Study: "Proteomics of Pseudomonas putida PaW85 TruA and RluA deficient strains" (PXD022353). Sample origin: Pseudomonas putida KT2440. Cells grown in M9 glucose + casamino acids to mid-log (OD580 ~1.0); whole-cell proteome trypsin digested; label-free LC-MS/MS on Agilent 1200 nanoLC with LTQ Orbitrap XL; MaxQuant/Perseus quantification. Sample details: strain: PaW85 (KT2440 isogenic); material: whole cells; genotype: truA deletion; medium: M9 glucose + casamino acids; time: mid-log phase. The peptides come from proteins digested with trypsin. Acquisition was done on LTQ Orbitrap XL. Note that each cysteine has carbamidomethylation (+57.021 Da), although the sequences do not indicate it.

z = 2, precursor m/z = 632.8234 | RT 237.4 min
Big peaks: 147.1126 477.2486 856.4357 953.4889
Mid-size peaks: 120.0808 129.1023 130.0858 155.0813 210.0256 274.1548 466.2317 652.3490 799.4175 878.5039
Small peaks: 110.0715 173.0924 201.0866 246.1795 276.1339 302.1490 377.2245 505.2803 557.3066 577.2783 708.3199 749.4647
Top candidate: (-17.03)-QSLPGFFQMVK (99%)
PTMs: cyclisation to pyroglutamate on the N-terminus
Calculated mass: 1263.6322 Da
Error: +0.1 ppm
Backbone bonds with an ion: 8 of 10
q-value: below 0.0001
Protein: TIGR04255 family protein (PP_0018, Q88RW1)
Species: Pseudomonas putida
Fragment ions: {"y1": 147.11, "y2": 246.18, "y3": 377.22, "y4": 505.28, "y5": 652.35, "y6": 799.42, "y7": 856.44, "y8": 953.49, "y8++": 477.25, "b5": 466.23, "y1-H2O": 129.10, "y1-NH3": 130.09, "PG internal": 155.08, "FQ internal": 276.13, "PGF internal": 302.15, "PGFFQ internal": 577.28, "PGFFQM internal": 708.32, "immonium F": 120.08}